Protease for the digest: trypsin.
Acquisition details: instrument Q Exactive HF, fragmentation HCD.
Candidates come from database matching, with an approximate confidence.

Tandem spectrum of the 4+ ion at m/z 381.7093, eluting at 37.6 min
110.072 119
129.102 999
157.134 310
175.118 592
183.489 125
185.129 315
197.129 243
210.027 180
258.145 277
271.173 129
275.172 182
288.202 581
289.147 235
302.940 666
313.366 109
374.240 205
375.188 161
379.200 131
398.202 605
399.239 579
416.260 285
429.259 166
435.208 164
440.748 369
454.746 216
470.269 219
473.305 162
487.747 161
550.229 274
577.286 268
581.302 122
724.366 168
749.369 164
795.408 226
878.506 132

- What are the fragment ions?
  [(110.072, "immonium H"), (157.134, "a2"), (175.118, "y1"), (185.129, "b2"), (271.173, "y2-NH3"), (288.202, "y2"), (398.202, "b7++"), (399.239, "y3-NH3"), (416.260, "y3"), (454.746, "b8++"), (470.269, "y4-NH3")]

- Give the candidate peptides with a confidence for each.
  IAKTHEDIEAQIR (0.99)

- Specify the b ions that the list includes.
  b2, b7 and b8.

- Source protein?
  Splicing factor 3B subunit 1 (SF3B1, O75533), residues 4 to 16.

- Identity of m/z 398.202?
  It is b7++ at m/z 398.202: the first 7 residues (IAKTHED), charge 2+.

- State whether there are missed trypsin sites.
  1 left uncut: after K3.